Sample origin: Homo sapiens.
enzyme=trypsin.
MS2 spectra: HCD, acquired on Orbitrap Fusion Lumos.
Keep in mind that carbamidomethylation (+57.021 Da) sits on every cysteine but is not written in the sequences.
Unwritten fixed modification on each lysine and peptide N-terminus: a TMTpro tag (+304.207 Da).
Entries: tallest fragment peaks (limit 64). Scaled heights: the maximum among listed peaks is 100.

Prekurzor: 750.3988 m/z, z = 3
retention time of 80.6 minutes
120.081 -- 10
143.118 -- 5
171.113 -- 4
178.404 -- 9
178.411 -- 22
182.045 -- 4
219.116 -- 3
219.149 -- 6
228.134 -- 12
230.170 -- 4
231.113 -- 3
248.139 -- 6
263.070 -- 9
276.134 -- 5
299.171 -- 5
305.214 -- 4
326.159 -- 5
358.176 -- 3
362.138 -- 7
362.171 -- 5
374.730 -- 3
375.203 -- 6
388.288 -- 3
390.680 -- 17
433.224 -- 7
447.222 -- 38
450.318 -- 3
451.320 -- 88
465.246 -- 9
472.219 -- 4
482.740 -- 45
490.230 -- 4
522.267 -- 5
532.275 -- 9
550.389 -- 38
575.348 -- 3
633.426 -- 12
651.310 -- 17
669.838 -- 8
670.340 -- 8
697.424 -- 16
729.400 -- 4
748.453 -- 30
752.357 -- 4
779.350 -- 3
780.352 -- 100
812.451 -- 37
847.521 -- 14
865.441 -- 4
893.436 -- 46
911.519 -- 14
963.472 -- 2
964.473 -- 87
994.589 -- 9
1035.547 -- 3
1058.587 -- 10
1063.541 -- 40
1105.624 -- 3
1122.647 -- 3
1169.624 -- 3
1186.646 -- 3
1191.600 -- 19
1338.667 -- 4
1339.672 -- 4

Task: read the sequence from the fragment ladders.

Precursor record: m/z 750.3988 | charge 3+ | neutral mass 2248.175 Da.

The y series goes from the C-terminus, and its starting value is water plus a proton (19.018):
y1 451.320: +432.302 = K(+304.21)
y2 550.389: +99.069 = V
y3 697.424: +147.035 = M(+15.99)
y4 812.451: +115.027 = D
y5 911.519: +99.068 = V
y6 1058.587: +147.068 = F
y7 1186.646: +128.059 = Q
Between the last y ion and the whole peptide (MH+): 1062.54 = a gap (residues unknown)

b series, reading in from the N-terminus, initial value a proton (1.007):
b1 465.246: +464.239 = C(+57.02) with the terminal +304.21
b2 522.267: +57.021 = G
b3 651.310: +129.043 = E
b4 780.352: +129.042 = E
b5 893.436: +113.084 = L/I
b6 964.473: +71.037 = A
b7 1063.541: +99.068 = V
b8 1191.600: +128.059 = Q
b9 1338.667: +147.067 = F

It matches CGEEIAVQFVDM(ox)VK, which is 2248.173 Da by calculation. The steps do not tell L from I, so the letters chosen there are not shown by the ladders.

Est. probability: 99%
Matched peaks:
780.352  b(4)
451.320  y(1)
964.473  b(6)
893.436  b(5)
1063.541  b(7)
550.389  y(2)
812.451  y(4)
748.453  y(4)-CH4SO
1191.600  b(8)
651.310  b(3)
697.424  y(3)
911.519  y(5)
847.521  y(5)-CH4SO
228.134  internal VQ
633.426  y(3)-CH4SO
120.081  imm(F)
1058.587  y(6)
994.589  y(6)-CH4SO
263.070  internal DM(ox)
465.246  b(1)
362.138  internal VDM(ox)
248.139  internal QF-CO
375.203  internal VQF
276.134  internal QF
143.118  internal AV-CO
299.171  internal AVQ
362.171  internal FVD
522.267  b(2)
1339.672  b(9) 13C
865.441  a(5)
305.214  whole tag
490.230  internal QFVD
171.113  internal AV
752.357  a(4)
1338.667  b(9)
1122.647  y(7)-CH4SO
1186.646  y(7)
1169.624  y(7)-NH3
1035.547  a(7)